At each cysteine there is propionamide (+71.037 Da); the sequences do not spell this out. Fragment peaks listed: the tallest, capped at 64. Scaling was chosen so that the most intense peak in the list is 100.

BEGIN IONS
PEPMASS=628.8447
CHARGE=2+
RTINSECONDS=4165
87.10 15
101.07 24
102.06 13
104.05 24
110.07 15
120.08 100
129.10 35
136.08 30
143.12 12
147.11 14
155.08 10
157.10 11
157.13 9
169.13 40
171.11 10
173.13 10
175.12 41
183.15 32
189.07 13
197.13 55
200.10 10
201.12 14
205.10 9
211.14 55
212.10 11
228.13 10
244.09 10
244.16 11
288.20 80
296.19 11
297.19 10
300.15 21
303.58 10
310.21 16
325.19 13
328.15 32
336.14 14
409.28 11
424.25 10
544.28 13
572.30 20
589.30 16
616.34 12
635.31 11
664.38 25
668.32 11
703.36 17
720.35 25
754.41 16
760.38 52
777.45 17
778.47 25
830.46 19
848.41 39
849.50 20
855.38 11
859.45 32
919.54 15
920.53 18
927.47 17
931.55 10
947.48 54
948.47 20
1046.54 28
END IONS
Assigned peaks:
* 175.12 = y1 +R
* 288.20 = y2 +L
* 589.30 = y4 +WD
* 720.35 = y5 +M
* 848.41 = y6 +Q
* 947.48 = y7 +V
* 1046.54 = y8 +V
* 572.30 = y9²⁺ +P
* 211.14 = b2 +LP
* 310.21 = b3 +V
* 409.28 = b4 +V
* 183.15 = a2
* 296.19 = internal PVV
* 424.25 = internal PVVQ
* 101.07 = imm. Q
* 104.05 = imm. M
Putative peptide: LPVVQMWDLR
How sure: 99%
PTMs: none | Theoretical neutral mass: 1255.6747 Da | Mass error: +0.1 ppm | Taxon: Bos taurus | Stretches of unproven order: W7-D8
Looks chimeric with: LSVEEAVAAGVVGGELQEK/3 at m/z 629.00, with y1 147.11, b2 201.12, y6 703.36, y7 760.38, y8 859.45, b10 927.47

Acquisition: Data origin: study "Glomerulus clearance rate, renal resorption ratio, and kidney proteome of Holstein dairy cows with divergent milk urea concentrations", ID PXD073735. Species of origin: Bos taurus. Recorded for this sample: strain: German Holstein; material: kidney cortex and medulla; medium: total mixed ration, 15% crude protein. For digestion, trypsin was used. The experiment used Q Exactive HF as its mass spectrometer.